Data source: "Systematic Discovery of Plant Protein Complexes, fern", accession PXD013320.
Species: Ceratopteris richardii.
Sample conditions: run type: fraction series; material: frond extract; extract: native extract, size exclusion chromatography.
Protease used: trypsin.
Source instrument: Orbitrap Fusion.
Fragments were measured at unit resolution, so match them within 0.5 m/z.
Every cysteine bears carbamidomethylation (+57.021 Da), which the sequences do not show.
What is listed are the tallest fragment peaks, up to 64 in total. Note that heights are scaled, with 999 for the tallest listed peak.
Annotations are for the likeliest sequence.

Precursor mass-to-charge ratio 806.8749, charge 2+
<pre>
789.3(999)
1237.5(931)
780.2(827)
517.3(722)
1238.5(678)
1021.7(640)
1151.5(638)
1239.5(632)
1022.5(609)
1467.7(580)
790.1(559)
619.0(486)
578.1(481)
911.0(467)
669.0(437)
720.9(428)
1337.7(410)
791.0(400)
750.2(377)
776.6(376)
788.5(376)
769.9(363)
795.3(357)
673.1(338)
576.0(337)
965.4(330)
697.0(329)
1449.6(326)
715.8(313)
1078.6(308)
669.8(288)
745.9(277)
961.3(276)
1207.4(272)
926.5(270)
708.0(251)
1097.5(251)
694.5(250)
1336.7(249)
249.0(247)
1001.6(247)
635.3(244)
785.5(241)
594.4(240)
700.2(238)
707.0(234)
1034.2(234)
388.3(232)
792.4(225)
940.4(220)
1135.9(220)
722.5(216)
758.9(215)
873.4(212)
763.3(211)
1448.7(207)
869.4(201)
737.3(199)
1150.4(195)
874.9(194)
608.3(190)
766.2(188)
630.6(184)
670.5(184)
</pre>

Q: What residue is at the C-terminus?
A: Lysine [K].

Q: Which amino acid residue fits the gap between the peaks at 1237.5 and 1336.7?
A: A difference of 99.2 is observed; it matches valine (V), residue mass 99.1.

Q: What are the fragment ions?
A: 388.3 -> y(3) | 517.3 -> y(4) | 1021.7 -> y(8) | 1150.4 -> y(9) | 576.0 -> y(9)^2 | 1237.5 -> y(10) | 1336.7 -> y(11) | 669.0 -> y(11)^2 | 965.4 -> b(8)-18 | 1207.4 -> b(10)-18 | 1448.7 -> b(12)-18 | 249.0 -> a(2) | 1238.5 -> y(10)+i

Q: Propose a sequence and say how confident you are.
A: EFVSEEDM(ox)IEQIK [confident, 99%]

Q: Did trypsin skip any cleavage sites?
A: None.

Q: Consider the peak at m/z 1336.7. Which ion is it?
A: The signal at m/z 1336.7 corresponds to y(11), namely the last 11 residues (VSEEDMIEQIK), charge 1+.